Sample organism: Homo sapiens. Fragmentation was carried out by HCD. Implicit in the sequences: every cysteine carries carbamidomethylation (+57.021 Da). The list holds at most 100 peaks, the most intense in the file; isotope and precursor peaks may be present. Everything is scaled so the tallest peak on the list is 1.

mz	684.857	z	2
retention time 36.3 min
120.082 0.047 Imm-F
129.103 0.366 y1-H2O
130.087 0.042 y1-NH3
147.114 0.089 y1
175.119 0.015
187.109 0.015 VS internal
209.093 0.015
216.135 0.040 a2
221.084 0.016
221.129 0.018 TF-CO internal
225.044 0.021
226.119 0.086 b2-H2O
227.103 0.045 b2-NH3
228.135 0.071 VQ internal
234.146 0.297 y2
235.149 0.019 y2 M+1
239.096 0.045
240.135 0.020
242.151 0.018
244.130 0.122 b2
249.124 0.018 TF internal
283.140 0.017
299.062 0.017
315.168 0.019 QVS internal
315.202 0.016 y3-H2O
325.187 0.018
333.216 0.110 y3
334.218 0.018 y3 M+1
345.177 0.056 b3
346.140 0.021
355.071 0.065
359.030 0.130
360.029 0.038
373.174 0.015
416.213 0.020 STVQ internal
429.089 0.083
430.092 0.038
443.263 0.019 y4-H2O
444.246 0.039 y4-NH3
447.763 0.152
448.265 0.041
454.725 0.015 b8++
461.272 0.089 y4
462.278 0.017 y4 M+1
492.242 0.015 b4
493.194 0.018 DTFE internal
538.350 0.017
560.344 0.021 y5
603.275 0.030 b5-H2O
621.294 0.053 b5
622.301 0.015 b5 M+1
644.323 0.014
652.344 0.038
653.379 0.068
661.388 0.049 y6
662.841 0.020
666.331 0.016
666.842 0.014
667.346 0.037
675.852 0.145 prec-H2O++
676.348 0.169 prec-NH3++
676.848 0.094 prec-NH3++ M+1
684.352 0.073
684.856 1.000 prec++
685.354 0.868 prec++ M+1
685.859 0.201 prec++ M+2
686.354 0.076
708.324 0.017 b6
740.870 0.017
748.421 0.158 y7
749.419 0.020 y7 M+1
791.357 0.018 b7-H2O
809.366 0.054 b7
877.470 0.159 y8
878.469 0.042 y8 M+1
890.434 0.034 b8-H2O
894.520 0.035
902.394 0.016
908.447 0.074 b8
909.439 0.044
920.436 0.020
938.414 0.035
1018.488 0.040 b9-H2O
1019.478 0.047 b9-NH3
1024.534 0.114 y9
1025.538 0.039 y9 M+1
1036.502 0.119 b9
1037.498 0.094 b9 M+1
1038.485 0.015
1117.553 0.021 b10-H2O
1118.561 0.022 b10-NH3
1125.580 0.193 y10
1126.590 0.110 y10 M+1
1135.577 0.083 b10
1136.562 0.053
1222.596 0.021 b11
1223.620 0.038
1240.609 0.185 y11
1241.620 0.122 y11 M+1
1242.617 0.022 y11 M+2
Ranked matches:
- KDTFESTVQVSK (near certain)
Mods: none | Formula: C59H97N15O22 | Monoisotopic mass: 1367.6933 Da | Share of listed intensity explained: 81% | Measured neutral mass: 1367.699 Da